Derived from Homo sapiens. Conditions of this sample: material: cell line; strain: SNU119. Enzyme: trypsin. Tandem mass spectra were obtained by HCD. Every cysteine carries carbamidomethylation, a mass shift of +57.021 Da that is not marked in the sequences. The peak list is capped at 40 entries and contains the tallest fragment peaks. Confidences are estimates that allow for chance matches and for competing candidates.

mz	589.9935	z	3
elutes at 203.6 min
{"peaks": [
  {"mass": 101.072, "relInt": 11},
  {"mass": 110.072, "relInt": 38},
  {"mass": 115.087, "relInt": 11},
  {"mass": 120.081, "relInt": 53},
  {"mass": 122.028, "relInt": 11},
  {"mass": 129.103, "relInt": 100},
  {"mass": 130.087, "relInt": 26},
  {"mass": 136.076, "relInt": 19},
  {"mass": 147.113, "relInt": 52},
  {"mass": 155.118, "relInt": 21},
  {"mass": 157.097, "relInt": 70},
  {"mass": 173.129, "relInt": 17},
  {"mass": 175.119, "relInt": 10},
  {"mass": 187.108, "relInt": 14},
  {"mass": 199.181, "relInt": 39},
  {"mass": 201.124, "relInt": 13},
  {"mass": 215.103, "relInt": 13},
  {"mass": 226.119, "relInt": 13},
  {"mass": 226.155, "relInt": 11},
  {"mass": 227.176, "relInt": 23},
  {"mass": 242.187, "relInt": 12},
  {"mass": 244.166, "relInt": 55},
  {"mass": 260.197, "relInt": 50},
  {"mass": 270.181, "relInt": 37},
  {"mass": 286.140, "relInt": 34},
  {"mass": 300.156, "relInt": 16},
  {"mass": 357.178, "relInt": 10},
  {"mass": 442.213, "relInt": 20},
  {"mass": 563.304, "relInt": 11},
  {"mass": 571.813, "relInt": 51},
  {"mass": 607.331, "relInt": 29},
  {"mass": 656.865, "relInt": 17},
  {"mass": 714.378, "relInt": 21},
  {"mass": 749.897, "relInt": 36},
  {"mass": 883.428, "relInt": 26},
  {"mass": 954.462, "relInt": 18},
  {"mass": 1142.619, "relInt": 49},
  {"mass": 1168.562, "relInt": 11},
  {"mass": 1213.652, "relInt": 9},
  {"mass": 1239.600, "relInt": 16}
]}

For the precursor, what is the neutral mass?
The value is 1766.959 Da, the product of (m/z − 1.00728) and 3.

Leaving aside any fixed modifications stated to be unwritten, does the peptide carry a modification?
Yes. Present: carbamylation on the N-terminus.

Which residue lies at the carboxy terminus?
Residue: lysine (K).

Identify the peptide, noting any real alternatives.
[Carbamyl]-LIADVAPSAIRENDIK [99%]

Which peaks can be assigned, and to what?
147.113 → y1
260.197 → y2
1142.619 → y10
571.813 → y10^2
1213.652 → y11
607.331 → y11^2
656.865 → y12^2
714.378 → y13^2
749.897 → y14^2
157.097 → b1
270.181 → b2
130.087 → y1-NH3
563.304 → y10-NH3^2
129.103 → a1
242.187 → a2
187.108 → internal DV-CO
215.103 → internal DV
286.140 → internal ADV
300.156 → internal IAD
357.178 → internal ADVA

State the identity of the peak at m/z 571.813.
The peak at m/z 571.813 belongs to y10^2, i.e. the last 10 residues (PSAIRENDIK), charge 2+.

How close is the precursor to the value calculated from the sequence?
A theoretical m/z of 589.9915 puts the error at +3.4 ppm.